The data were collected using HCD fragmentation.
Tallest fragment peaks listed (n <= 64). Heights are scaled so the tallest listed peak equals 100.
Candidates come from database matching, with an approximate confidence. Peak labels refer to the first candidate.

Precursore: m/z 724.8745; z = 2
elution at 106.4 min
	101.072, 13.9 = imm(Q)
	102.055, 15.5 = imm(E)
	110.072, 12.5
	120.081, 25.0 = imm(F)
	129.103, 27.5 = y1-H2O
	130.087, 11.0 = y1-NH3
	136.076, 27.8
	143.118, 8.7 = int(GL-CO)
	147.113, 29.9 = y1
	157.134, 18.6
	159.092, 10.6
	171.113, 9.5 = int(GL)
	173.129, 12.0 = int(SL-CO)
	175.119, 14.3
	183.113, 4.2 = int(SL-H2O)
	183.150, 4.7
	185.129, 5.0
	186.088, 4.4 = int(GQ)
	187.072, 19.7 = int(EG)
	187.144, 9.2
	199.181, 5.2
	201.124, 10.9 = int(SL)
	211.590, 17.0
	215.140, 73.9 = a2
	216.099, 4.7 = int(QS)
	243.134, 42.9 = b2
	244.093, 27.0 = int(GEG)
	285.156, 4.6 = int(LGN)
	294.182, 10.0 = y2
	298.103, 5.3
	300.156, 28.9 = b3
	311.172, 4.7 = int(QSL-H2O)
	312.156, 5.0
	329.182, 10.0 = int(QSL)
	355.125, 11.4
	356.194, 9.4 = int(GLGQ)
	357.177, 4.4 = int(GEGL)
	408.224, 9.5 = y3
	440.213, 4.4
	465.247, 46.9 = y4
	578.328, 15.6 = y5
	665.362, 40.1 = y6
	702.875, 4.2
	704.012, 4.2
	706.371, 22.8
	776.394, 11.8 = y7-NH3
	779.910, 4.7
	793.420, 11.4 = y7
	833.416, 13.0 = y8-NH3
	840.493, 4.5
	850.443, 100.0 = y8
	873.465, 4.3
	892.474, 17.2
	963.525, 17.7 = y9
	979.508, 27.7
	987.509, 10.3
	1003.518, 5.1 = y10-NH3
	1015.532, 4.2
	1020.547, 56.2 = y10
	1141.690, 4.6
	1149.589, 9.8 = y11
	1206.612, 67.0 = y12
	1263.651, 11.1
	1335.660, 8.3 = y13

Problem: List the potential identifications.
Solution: LEGEGLGQSLGNFK
Match probability: 0.99

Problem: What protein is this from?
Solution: Tripartite motif-containing protein 29 (TRIM29, Q14134), residues 400 to 413.

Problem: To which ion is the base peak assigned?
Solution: Ion y8 is the peak at m/z 850.443: the last 8 residues (GQSLGNFK), charge 1+.

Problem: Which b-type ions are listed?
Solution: b2 and b3.

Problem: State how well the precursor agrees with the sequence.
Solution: +2.6 ppm, based on a calculated m/z of 724.8726.